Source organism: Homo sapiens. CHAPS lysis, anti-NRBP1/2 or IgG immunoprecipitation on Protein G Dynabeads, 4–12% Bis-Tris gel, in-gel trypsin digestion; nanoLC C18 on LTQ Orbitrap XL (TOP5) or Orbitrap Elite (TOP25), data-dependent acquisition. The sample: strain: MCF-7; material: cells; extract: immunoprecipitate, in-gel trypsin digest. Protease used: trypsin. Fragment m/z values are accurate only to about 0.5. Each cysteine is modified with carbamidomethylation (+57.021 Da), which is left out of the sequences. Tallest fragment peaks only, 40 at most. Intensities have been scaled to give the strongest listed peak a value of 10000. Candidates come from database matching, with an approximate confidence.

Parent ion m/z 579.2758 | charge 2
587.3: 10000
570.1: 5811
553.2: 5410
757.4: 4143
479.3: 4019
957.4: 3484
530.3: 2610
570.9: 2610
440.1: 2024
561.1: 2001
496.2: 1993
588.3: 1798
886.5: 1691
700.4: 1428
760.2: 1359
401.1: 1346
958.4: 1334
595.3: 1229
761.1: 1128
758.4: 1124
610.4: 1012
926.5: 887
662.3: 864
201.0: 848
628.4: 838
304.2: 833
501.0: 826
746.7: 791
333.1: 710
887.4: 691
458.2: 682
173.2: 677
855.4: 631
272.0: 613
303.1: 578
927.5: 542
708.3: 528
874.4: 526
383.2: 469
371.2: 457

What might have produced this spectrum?
  CAAM[+15.9949]LVYGTR (0.99)

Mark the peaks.
y3 at 333.1 | y4 at 496.2 | y5 at 595.3 | y6 at 708.3 | y7 at 855.4 | y8 at 926.5 | b3 at 303.1 | b6 at 662.3 | y4-NH3 at 479.3 | prec-H2O^2+ at 570.1 | y8 isotope at 927.5

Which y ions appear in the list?
y3, y4, y5, y6, y7 and y8.

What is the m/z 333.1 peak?
m/z 333.1 is identified as y3, representing the last 3 residues (GTR), charge 1+.

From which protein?
Cleavage and polyadenylation specificity factor subunit 1 (CPSF1, Q10570), residues 149 to 158.